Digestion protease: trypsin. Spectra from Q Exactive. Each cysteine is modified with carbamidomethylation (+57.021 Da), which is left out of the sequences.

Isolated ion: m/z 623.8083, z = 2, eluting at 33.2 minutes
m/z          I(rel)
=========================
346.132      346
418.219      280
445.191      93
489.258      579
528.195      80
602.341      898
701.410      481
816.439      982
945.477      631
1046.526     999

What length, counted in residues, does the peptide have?
11 amino acid residues.

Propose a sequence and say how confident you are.
AETEDVIAGWR, probability 0.99

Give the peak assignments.
y3 +GWR = 418.219, y4 +A = 489.258, y5 +I = 602.341, y6 +V = 701.410, y7 +D = 816.439, y8 +E = 945.477, y9 +T = 1046.526, b5-H2O = 528.195, internal TEDV = 445.191

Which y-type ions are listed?
y3, y4, y5, y6, y7, y8 and y9.